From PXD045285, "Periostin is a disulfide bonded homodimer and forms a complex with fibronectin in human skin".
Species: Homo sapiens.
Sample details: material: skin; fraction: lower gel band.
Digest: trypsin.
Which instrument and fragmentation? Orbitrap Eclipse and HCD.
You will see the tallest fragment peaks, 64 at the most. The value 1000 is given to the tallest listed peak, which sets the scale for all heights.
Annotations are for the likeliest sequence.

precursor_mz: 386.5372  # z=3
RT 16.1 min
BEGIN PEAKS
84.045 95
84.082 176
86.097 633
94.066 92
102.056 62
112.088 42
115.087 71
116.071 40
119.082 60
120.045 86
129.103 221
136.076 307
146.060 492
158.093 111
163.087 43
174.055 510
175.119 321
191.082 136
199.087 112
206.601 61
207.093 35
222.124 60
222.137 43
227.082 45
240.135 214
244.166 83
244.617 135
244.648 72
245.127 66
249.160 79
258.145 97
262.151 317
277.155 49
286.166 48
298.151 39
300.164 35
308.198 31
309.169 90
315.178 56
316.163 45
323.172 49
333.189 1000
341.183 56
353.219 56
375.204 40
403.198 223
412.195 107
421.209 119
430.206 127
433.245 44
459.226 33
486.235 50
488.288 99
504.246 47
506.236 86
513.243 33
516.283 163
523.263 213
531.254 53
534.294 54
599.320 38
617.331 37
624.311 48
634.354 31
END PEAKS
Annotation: 175.12: y1 +R; 262.15: y2 +S; 333.19: y3 +A; 523.26: y4 +W[Trp->Kynurenin]; 624.31: y5 +T; 258.15: b2 +EK; 421.21: b3 +Y; 534.29: b4 +L; 158.09: y1-NH3; 245.13: y2-NH3; 315.18: y3-H2O; 316.16: y3-NH3; 506.24: y4-NH3; 240.14: b2-H2O; 403.20: b3-H2O; 516.28: b4-H2O; 617.33: b5-H2O; 309.17: b5-H2O^2; 102.06: a1; 249.16: internal-YL-CO; 277.16: internal-YL; 84.05: Imm-E-H2O; 84.08: Imm-K-NH3; 86.10: Imm-L/I; 112.09: Imm-R-NH3; 136.08: Imm-Y
Putative peptide: EKYLTW[Trp->Kynurenin]ASR (prob. 0.90)
Mods: oxidation to kynurenine on W6
Molecular formula: C52H80N14O16
Error: +1.8 ppm
Intensity explained: 58%
Bond coverage: 7 of 8
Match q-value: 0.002
Neutral mass: 1156.590 Da
Residues whose order the peaks leave open: E1-K2